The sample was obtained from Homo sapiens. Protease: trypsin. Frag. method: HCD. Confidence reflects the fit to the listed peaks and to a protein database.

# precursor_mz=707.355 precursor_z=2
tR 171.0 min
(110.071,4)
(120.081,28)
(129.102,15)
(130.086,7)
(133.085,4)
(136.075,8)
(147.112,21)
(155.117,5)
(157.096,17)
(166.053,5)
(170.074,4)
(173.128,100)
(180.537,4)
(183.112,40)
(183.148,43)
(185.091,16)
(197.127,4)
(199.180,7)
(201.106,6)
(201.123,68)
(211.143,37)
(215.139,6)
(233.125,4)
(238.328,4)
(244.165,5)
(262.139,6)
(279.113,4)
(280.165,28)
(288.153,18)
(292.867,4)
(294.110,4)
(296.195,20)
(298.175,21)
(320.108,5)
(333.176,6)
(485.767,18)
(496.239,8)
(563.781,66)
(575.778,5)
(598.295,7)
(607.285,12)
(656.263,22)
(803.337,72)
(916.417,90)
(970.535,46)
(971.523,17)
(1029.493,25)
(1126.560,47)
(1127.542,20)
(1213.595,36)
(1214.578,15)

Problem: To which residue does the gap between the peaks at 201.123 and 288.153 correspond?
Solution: The spacing comes out at 87.030. That corresponds to serine (S), residue mass 87.032.

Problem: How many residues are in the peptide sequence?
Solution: 12 amino acid residues.

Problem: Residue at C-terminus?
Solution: It is lysine (K).

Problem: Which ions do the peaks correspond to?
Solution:
y1 +K: 147.112
y2 +D: 262.139
y3 +A: 333.176
y4 +Y: 496.239
y5 +C[+57.0215]: 656.263
y6 +F: 803.337
y7 +L: 916.417
y8 +L: 1029.493
y9 +P: 1126.560
y9²⁺: 563.781
y10 +S: 1213.595
b2 +SL: 201.123
b3 +S: 288.153
y1-H2O: 129.102
y1-NH3: 130.086
y10-H2O²⁺: 598.295
b2-H2O: 183.112
a2: 173.128
internal-SP-CO: 157.096
internal-PL-CO: 183.148
internal-SP: 185.091
internal-PL: 211.143
internal-LSP-H2O: 280.165
internal-LSP: 298.175
immonium F: 120.081
immonium Y: 136.075

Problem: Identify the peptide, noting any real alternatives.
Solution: SLSPLLFC[+57.0215]YADK (0.99)

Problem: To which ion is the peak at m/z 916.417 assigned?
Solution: The peak at m/z 916.417 is y7: the last 7 residues (LFCYADK), charge 1+.

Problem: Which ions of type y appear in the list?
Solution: y1, y2, y3, y4, y5, y6, y7, y8, y9 and y10.